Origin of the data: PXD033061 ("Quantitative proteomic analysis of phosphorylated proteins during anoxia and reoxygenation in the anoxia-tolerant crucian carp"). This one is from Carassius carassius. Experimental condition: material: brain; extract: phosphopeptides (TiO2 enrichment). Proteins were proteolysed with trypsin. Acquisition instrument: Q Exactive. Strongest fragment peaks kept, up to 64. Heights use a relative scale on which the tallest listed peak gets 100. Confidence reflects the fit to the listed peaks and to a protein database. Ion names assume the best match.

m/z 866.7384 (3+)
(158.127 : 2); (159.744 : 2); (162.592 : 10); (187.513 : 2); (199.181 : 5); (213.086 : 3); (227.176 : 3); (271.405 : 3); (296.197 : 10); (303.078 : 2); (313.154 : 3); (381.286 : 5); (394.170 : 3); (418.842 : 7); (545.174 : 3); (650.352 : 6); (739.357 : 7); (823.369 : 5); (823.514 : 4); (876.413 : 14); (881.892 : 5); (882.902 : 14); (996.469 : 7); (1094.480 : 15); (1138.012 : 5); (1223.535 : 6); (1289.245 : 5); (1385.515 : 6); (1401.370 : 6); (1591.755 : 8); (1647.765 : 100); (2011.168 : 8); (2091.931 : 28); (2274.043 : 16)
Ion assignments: 739.357 y6, 876.413 y7 +H, 1094.480 y9 +SM, 1223.535 y10 +E, 1647.765 y14, 881.892 y15²⁺ +D, 2091.931 y18 +TDL, 227.176 b2 +IL, 394.170 b3 +S[Phospho], 1591.755 b14, 2274.043 y20-H3PO4, 296.197 b3-H3PO4, 199.181 a2, 213.086 internal DP
Best hit: ILS[Phospho]LTDLDPDVLESMHSLGC[Carbamidomethyl]FR (probable)
Modifications: phosphorylation on S3 and carbamidomethylation on C20 | Molecular formula: C109H177N28O39PS2 | Calculated mass: 2597.1907 Da | Share of listed intensity explained: 68% | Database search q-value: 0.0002 | Precursor neutral mass: 2597.193 Da | Residues whose order the peaks leave open: T5-L7, P9-L12, S17-R22